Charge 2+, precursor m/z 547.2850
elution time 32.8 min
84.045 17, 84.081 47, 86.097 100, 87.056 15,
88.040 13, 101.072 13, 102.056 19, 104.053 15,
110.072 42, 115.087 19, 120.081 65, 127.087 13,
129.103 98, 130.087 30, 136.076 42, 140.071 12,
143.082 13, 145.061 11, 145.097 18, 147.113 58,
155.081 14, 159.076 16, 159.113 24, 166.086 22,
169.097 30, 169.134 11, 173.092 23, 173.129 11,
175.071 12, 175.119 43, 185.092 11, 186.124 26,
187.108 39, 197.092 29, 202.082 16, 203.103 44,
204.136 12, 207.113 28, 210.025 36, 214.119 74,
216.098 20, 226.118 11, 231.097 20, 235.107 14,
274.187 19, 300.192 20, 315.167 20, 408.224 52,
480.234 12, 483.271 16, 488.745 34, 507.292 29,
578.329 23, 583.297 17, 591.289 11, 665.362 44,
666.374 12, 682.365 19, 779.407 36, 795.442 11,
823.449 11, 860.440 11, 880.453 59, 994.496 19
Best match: VNTNSAVGGFK (prob. 99%)
Modifications: none
Elemental formula: C47H76N14O16
Theoretical neutral mass: 1092.5564 Da
Precursor mass error: -0.8 ppm
Explained intensity: 44%
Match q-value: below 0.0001
Protein match: Protein kinase domain-containing protein (Esi_0133_0031, D7FJD6)
Precursor neutral mass: 1092.555 Da
Order not shown by the fragments: G8-F10
What each peak is:
ion	m/z
immonium K-NH3	84.081
immonium N	87.056
immonium F	120.081
y_1-H2O	129.103
y_1-NH3	130.087
y_1	147.113
a_2	186.124
b_2-NH3	197.092
b_2	214.119
b_3	315.167
y_4	408.224
y_10-H2O++	488.745
y_5	507.292
y_6	578.329
y_7	665.362
y_8	779.407
y_9	880.453
y_10	994.496

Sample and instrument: This one is from Ectocarpus siliculosus. Proteins were subjected to digestion with trypsin. The peptide ions were fragmented by HCD; the mass spectrometer was Q Exactive HF-X.